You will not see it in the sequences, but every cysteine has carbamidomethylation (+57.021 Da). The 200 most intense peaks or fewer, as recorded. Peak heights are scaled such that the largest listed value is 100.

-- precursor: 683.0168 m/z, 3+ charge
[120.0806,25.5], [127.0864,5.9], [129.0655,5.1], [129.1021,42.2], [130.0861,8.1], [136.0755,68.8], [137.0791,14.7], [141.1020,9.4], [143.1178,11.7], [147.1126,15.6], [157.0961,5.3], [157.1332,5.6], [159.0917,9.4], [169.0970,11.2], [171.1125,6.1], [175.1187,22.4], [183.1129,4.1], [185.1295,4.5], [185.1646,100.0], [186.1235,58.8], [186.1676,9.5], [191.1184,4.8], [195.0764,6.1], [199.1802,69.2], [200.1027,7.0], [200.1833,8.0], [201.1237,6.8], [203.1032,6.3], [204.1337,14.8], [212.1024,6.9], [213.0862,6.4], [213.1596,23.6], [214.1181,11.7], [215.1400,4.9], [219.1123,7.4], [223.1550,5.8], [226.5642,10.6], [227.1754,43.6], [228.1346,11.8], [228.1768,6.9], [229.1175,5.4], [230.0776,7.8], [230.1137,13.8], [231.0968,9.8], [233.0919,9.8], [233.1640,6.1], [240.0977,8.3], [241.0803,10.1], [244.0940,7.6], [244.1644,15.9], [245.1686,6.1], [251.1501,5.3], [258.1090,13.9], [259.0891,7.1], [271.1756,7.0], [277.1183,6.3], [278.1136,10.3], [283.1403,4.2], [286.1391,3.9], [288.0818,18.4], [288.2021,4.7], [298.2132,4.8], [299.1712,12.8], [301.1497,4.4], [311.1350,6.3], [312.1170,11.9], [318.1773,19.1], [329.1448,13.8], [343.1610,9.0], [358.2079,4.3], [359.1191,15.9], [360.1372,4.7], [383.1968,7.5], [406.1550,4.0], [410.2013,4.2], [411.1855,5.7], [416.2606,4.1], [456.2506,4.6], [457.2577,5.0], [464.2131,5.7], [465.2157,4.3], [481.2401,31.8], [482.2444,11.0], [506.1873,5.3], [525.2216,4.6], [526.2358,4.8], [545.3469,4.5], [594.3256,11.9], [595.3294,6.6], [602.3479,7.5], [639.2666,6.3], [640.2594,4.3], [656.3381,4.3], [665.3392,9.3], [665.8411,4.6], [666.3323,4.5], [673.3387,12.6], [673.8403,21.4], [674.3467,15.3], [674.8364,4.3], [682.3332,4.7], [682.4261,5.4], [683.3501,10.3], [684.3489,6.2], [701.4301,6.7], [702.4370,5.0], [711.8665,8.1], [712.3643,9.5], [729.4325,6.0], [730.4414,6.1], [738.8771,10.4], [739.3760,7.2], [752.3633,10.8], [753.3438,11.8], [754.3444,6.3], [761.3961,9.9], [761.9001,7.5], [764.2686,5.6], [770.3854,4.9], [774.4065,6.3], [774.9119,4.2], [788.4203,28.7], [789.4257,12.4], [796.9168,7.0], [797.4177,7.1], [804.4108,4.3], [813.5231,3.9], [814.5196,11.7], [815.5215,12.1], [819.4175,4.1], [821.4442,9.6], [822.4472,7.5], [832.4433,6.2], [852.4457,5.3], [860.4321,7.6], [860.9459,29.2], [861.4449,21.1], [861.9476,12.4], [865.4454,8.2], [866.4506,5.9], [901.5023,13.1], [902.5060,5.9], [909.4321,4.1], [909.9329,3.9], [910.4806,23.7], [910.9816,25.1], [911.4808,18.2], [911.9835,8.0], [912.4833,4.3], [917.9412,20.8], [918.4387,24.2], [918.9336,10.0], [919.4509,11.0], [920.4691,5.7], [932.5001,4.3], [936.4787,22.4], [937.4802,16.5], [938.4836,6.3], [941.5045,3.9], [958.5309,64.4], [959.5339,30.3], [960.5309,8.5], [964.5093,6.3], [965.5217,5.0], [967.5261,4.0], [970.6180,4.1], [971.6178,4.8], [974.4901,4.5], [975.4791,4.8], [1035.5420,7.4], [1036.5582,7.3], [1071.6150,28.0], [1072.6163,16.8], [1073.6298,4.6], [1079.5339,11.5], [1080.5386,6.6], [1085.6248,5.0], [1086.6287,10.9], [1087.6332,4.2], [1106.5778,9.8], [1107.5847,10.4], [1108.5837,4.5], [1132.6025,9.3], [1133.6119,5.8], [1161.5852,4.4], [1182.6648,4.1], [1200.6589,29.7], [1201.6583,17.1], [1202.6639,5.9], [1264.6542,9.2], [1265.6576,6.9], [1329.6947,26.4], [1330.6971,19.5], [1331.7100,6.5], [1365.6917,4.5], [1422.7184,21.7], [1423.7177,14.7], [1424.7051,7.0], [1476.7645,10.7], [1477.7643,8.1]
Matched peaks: 175.1187 [y1 +R], 545.3469 [y4 +ELK], 788.4203 [y6 +NE], 901.5023 [y7 +I], 958.5309 [y8 +G], 1071.6150 [y9 +L], 1200.6589 [y10 +E], 1329.6947 [y11 +E], 1476.7645 [y12 +F], 738.8771 [y12²⁺], 774.4065 [y13²⁺ +A], 860.4321 [y15²⁺ +GD], 917.9412 [y16²⁺ +D], 974.4901 [y17²⁺ +I], 213.1596 [b2 +VI], 941.5045 [y8-NH3], 656.3381 [y11-H2O²⁺], 909.4321 [y16-NH3²⁺], 185.1646 [a2], 244.0940 [GDA internal], 286.1391 [IDG internal], 288.0818 [DGD internal], 359.1191 [DGDA internal], 120.0806 [F immonium], 186.1676 [a2 iso1], 739.3760 [y12²⁺ iso1], 774.9119 [y13²⁺ iso1], 789.4257 [y6 iso1], 902.5060 [y7 iso1], 909.9329 [y16-NH3²⁺ iso1], 918.4387 [y16²⁺ iso1], 918.9336 [y16²⁺ iso2], 959.5339 [y8 iso1], 960.5309 [y8 iso2], 1072.6163 [y9 iso1], 1201.6583 [y10 iso1], 1202.6639 [y10 iso2], 1330.6971 [y11 iso1], 1331.7100 [y11 iso2], 1477.7643 [y12 iso1]
Top candidate: VIDGDAFEELGINEELKR
Certainty: very high
Theoretical neutral mass: 2046.0269 Da
Share of listed intensity explained: 30%
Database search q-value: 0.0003
Protein match: Ribonuclease, Rne/Rng family (Ferpe_0374, H9UAH1)
Location: 240-257
Organism: Fervidobacterium pennivorans
Neutral mass: 2046.029 Da

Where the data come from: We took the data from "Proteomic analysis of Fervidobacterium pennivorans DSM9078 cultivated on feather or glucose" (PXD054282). Sample species: Fervidobacterium pennivorans DSM 9078. Sample conditions: strain: DSM 9078; genome: CP003260. Digested with trypsin. Measurements were performed with Orbitrap Exploris 480 as the instrument.